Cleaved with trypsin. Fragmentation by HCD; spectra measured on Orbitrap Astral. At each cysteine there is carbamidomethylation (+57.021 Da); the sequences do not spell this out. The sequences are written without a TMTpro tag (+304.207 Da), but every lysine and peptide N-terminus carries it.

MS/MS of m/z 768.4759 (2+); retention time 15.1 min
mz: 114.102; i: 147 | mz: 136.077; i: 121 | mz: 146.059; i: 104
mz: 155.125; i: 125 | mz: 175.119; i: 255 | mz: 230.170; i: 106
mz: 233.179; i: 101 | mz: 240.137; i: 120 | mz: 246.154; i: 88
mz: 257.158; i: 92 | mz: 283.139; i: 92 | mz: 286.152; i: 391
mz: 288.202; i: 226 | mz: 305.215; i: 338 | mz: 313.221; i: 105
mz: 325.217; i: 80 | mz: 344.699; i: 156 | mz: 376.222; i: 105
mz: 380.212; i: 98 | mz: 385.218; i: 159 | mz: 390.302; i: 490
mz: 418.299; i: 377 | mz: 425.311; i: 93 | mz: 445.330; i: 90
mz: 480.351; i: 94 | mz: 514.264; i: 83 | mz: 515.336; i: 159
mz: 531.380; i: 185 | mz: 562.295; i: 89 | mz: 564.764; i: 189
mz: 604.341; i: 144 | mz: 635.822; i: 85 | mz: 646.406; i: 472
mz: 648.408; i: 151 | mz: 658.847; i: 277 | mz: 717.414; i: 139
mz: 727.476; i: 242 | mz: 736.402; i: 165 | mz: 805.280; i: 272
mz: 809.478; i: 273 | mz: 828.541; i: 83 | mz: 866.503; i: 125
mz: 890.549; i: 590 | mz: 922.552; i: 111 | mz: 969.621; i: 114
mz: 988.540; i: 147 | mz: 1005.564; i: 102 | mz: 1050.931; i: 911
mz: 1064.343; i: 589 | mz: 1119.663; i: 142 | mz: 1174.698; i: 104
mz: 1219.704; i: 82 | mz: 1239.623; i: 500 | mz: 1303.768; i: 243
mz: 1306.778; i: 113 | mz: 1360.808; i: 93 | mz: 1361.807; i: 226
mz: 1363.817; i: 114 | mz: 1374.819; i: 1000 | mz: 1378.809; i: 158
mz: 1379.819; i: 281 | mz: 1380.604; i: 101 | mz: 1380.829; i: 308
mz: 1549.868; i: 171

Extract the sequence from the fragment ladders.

The neutral mass is 1534.937 Da for the 2+ precursor at m/z 768.4759.

In the y series, reading runs from the C-terminus and begins at water plus a proton (19.018):
y1 175.119: +156.101 = R
y2 246.154: +71.035 = A
y 515.336: +269.182 = a gap, perhaps L/I + R
y 727.476: +212.140 = a gap, perhaps L/I + V
y 890.549: +163.073 = Y
y 1005.564: +115.015 = D
Final y -> MH+: 530.38 = perhaps L/I + L/I, after taking off the terminal +304.21

b series, N-terminal residue first, counted from a proton (1.007):
b1 418.299: +417.292 = L/I with the terminal +304.21
b2 531.380: +113.081 = L/I
b3 646.406: +115.026 = D
b4 809.478: +163.072 = Y
b5 922.552: +113.074 = L/I

b 922.552 plus y 515.336 differs from the neutral mass plus two protons by 99.06 = V

That gives LLDYLV<269.182>AR; these steps do not settle the rest. Each L may be isoleucine.

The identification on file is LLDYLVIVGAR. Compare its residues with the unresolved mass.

- IVG: calculated 269.174, observed 269.182
Total: 1534.941 Da calculated, 1534.937 Da from the precursor.

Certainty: 99%
Ions assigned: immonium Y = 136.077; y(1) = 175.119; y(2) = 246.154; y(3)-NH3 = 286.152; whole tag = 305.215; internal YLV = 376.222; y(4)-NH3 = 385.218; a(1) = 390.302; b(1) = 418.299; internal LVIV = 425.311; y(5) = 515.336; b(2) = 531.380; b(3) = 646.406; y(7) = 727.476; b(4) = 809.478; y(8) = 890.549; b(5) = 922.552; y(9)-NH3 = 988.540; y(9) = 1005.564